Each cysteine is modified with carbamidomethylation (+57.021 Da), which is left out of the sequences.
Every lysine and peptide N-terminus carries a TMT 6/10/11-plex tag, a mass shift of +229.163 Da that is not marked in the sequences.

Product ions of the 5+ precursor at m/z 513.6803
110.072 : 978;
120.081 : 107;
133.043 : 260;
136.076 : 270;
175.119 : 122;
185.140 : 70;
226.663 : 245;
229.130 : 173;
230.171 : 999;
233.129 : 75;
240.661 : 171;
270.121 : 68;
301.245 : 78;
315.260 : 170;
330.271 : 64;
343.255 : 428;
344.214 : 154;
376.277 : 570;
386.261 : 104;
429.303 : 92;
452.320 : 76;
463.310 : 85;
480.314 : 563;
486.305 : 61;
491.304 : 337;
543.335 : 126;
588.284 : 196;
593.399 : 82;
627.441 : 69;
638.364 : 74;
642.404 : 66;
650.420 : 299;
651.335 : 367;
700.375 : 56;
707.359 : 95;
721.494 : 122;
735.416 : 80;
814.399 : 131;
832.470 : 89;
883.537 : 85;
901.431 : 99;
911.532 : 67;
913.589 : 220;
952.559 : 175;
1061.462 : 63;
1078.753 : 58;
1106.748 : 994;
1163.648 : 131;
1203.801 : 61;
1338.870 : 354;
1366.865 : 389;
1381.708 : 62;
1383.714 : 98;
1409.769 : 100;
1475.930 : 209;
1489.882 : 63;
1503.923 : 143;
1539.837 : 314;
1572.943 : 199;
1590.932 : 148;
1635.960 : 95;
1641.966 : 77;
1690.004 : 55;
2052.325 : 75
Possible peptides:
1) IHLGVKPYHCSYCDK | 99%
PTMs: only the fixed ones; Molecular formula: C107[13C]12H185N26[15N]3O29S2; Monoisotopic mass: 2563.3648 Da; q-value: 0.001; Source protein: Zinc finger protein 362 (ZNF362, Q5T0B9); Observed mass: 2563.365 Da; Residues the ladder does not order: V5-K6
Assigned peaks:
110.072 : 978 immonium H;
120.081 : 107 ?;
133.043 : 260 immonium C(cam);
136.076 : 270 immonium Y;
175.119 : 122 ?;
185.140 : 70 ?;
226.663 : 245 ?;
229.130 : 173 ?;
230.171 : 999 whole tag;
233.129 : 75 ?;
240.661 : 171 b2++;
270.121 : 68 ?;
301.245 : 78 ?;
315.260 : 170 a1+;
330.271 : 64 ?;
343.255 : 428 b1+;
344.214 : 154 ?;
376.277 : 570 y1+;
386.261 : 104 ?;
429.303 : 92 ?;
452.320 : 76 a2+;
463.310 : 85 ?;
480.314 : 563 b2+;
486.305 : 61 ?;
491.304 : 337 y2+;
543.335 : 126 ?;
588.284 : 196 ?;
593.399 : 82 b3+;
627.441 : 69 internal LGVK;
638.364 : 74 ?;
642.404 : 66 ?;
650.420 : 299 b4+;
651.335 : 367 y3+;
700.375 : 56 ?;
707.359 : 95 ?;
721.494 : 122 ?;
735.416 : 80 ?;
814.399 : 131 y4+;
832.470 : 89 ?;
883.537 : 85 ?;
901.431 : 99 y5+;
911.532 : 67 ?;
913.589 : 220 ?;
952.559 : 175 ?;
1061.462 : 63 y6+;
1078.753 : 58 a6+;
1106.748 : 994 b6+;
1163.648 : 131 ?;
1203.801 : 61 b7+;
1338.870 : 354 a8+;
1366.865 : 389 b8+;
1381.708 : 62 ?;
1383.714 : 98 ?;
1409.769 : 100 ?;
1475.930 : 209 a9+;
1489.882 : 63 ?;
1503.923 : 143 b9+;
1539.837 : 314 ?;
1572.943 : 199 ?;
1590.932 : 148 ?;
1635.960 : 95 ?;
1641.966 : 77 ?;
1690.004 : 55 ?;
2052.325 : 75 ?

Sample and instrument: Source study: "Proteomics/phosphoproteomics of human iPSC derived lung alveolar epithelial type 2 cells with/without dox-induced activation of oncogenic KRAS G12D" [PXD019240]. Origin (species): Homo sapiens. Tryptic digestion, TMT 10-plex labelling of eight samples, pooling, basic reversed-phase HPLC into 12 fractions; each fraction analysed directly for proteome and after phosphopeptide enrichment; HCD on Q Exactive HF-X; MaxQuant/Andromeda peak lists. The sample: strain: iPSC line with NKX2-1 GFP and SFTPC tdTomato reporters; material: iPSC-derived alveolar epithelial type 2 cells; genotype: doxycycline-inducible KRAS G12D in AAVS1; extract: whole proteome; tmt mix: doxycycline vs vehicle. The sample was digested using trypsin. Spectra were acquired on Q Exactive HF-X. Fragment m/z values are singly charged equivalents where a charge could be assigned, and as recorded otherwise.